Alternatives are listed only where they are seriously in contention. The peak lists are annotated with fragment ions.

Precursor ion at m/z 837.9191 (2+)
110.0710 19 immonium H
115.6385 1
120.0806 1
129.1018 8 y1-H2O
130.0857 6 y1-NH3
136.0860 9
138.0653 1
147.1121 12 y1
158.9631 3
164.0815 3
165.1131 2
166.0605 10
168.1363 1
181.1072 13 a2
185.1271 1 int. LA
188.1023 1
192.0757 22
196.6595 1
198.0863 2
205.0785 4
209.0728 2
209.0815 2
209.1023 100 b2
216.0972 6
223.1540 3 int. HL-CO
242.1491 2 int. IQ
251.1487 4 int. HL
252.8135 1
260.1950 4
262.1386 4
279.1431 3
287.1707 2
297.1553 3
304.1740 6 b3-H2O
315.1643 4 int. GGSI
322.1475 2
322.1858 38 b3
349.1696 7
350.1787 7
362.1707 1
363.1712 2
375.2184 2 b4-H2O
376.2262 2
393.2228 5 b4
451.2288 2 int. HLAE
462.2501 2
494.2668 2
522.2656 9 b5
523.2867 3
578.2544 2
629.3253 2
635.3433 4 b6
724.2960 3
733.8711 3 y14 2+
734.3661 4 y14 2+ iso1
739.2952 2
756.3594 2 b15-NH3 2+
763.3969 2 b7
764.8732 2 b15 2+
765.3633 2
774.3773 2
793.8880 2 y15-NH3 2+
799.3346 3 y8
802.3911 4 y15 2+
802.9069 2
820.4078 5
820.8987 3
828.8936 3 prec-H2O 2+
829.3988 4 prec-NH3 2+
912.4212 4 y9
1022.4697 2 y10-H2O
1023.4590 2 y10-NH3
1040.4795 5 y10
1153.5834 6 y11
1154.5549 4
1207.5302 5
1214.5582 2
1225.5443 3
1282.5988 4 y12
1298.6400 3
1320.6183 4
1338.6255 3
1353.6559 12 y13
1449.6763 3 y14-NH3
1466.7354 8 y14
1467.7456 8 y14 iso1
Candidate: AHLAEIQLNGGSIADK and a potassium ion in place of a proton (+37.956 Da), position not fixed by the fragments
Match confidence: probable, 90%
From protein: Large ribosomal subunit protein uL3 (DASC09_044400, A0AAV5QS49)
Location: 173-188

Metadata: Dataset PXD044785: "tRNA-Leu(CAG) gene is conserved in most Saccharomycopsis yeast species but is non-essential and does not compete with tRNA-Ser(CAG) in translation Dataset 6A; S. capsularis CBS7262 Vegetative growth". The sample was sourced from Saccharomycopsis capsularis. The sample: strain: CBS7262; material: cells; time: vegetative growth, 3 days; medium: YPD agar. Digestion protease: trypsin. Acquired on Q Exactive with HCD.